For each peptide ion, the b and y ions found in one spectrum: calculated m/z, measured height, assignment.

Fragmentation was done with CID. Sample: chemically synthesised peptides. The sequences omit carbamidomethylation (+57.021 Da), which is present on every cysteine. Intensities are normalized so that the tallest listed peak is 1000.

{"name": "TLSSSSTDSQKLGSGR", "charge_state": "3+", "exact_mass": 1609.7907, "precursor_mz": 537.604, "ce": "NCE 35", "peak_mz": [215.139,416.735,489.278,524.773,568.289,611.805,618.309,655.321,690.336,698.837], "rel_int": [80,20,10,20,30,40,10,40,50,1000], "label": ["b2","y8++","y5","y10++","y11++","y12++","b12++","y13++","b14++","y14++"]}

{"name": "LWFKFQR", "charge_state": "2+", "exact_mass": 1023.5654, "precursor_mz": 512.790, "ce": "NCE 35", "peak_mz": [175.119,300.171,303.178,363.208,425.734,447.239,450.246,456.248,575.334,578.341,722.402,725.409,850.461,911.489], "rel_int": [30,350,40,120,20,100,310,270,20,260,30,1000,30,20], "label": ["y1","b2","y2","y5++","b6++","b3","y3","y6++","b4","y4","b5","y5","b6","y6"]}

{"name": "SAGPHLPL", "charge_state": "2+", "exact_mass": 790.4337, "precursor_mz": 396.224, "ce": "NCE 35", "peak_mz": [132.102,159.076,216.098,229.155,317.190,330.677,342.239,352.708,450.210,479.298,563.294,576.350,633.372,660.346,704.409], "rel_int": [20,320,40,200,530,230,60,100,50,20,210,90,1000,20,10], "label": ["y1","b2","b3","y2","y6++","b7++","y3","y7++","b5","y4","b6","y5","y6","b7","y7"]}

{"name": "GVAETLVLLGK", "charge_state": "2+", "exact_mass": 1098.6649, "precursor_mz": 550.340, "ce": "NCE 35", "peak_mz": [157.097,204.134,228.134,317.218,357.177,430.302,458.225,472.295,521.829,529.371,571.309,642.455,670.377,743.503,783.461,872.545,896.545,943.582,953.567], "rel_int": [39,529,137,529,274,726,235,451,59,647,392,412,490,647,529,353,941,1000,78], "label": ["b2","y2","b3","y3","b4","y4","b5","y9++","y10++","y5","b6","y6","b7","y7","b8","y8","b9","y9","b10"]}